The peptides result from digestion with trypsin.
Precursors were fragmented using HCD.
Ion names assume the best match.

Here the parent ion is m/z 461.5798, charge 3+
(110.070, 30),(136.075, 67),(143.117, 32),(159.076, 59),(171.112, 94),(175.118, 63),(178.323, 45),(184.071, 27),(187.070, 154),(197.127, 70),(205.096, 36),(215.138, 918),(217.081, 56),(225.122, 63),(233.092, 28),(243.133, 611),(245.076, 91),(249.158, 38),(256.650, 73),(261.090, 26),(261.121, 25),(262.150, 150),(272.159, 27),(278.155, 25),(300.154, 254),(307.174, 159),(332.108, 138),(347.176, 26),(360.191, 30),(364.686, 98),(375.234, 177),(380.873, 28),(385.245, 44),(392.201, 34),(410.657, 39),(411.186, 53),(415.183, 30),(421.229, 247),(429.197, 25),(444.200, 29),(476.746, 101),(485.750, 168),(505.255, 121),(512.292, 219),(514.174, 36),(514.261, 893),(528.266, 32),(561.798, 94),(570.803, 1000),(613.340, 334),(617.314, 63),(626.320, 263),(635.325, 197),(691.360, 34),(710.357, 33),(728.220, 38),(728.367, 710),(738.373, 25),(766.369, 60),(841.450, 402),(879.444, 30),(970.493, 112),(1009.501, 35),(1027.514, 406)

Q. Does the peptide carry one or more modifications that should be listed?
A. No.

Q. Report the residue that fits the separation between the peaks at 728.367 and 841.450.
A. Difference 113.083, in line with leucine or isoleucine (L/I) (residue mass 113.084).

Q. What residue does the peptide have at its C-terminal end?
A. R, that is, arginine.

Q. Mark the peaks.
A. 175.118 y1, 262.150 y2, 375.234 y3, 512.292 y4, 256.650 y4^2, 613.340 y5, 307.174 y5^2, 728.367 y6, 364.686 y6^2, 841.450 y7, 421.229 y7^2, 970.493 y8, 485.750 y8^2, 1027.514 y9, 514.261 y9^2, 570.803 y10^2, 380.873 y10^3, 635.325 y11^2, 243.133 b2, 710.357 y6-H2O, 476.746 y8-H2O^2, 1009.501 y9-H2O, 505.255 y9-H2O^2, 561.798 y10-H2O^2, 626.320 y11-H2O^2, 225.122 b2-H2O, 215.138 a2, 143.117 int. LG-CO, 159.076 int. GE-CO, 171.112 int. LG, 187.070 int. GE, 217.081 int. DT, 300.154 int. ELG, 415.183 int. GEID, 429.197 int. ELGE, 110.070 imm(H)

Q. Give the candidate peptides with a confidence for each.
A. {"IELGEIDTHLSR": "high"}